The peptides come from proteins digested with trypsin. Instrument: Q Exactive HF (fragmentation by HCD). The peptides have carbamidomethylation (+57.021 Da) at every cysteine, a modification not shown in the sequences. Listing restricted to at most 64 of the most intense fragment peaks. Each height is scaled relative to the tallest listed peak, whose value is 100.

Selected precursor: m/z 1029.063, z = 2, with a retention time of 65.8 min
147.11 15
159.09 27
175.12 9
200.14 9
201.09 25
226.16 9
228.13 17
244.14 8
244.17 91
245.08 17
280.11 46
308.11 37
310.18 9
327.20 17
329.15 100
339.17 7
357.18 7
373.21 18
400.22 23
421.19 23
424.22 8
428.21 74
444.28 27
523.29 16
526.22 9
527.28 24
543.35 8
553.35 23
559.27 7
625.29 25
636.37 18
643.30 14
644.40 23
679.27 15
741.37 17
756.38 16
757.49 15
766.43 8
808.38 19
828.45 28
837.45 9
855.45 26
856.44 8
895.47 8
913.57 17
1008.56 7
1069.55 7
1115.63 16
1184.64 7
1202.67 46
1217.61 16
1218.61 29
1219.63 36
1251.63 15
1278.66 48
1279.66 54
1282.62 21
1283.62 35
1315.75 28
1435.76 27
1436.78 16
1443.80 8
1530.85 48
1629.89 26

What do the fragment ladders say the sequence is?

The precursor sits at m/z 1029.063 with charge 2+, so the neutral mass is 2056.111 Da.

Take water plus a proton (19.018) as the start and read the y series from the C-terminus:
y1 147.11: +128.09 = K
y2 244.17: +97.06 = P
y4 444.28: +200.11 = maybe L/I + S, or T + V; order not shown
y5 543.35: +99.07 = V
y6 644.40: +101.05 = T
y7 757.49: +113.09 = L/I
y9 913.57: +156.08 = maybe G + V; order not shown
y11 1115.63: +202.06 = maybe A + M, or D + S; order not shown
y12 1202.67: +87.04 = S
y13 1315.75: +113.08 = L/I
y14 1443.80: +128.05 = Q
y15 1530.85: +87.05 = S
Delta mass, final y ion to intact peptide (MH+): 526.27 = unidentified residues

Reading the b ions from the N-terminus, with a proton (1.007) as the start:
b2 201.09: +200.08 = maybe A + E; order not shown
b3 329.15: +128.06 = Q
b4 428.21: +99.06 = V
b5 527.28: +99.07 = V
b(n) 855.45: +328.17 = unidentified residues

Reading, N- to C-terminus: [gap 200.08]QVVSQLS[gap 202.06][gap 156.08]LTV[gap 200.11]PK (unresolved stretches are given as masses). Any L could be I.

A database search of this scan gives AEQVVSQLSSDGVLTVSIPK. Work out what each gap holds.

AE accounts for the 200.08 gap (calc. 200.080).
SD accounts for the 202.06 gap (calc. 202.059).
GV accounts for the 156.08 gap (calc. 156.090).
SI accounts for the 200.11 gap (calc. 200.116).
The peptide's calculated mass is 2056.105 Da.

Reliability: confident, 99%
Marked peaks: y1 (147.11) | int(QV-CO) (200.14) | b2 (201.09) | y2-H2O (226.16) | int(QV) (228.13) | y2 (244.17) | int(QVV) (327.20) | b3 (329.15) | int(EQV-H2O) (339.17) | int(EQV) (357.18) | a4 (400.22) | b4 (428.21) | y4 (444.28) | b5 (527.28) | y5 (543.35) | y6 (644.40) | y7 (757.49) | b8-H2O (837.45) | b8 (855.45) | y9 (913.57) | y11 (1115.63) | y12-H2O (1184.64) | y12 (1202.67) | b13-H2O (1282.62) | b13-NH3 (1283.62) | y13 (1315.75) | y14 (1443.80) | y15 (1530.85) | y16 (1629.89)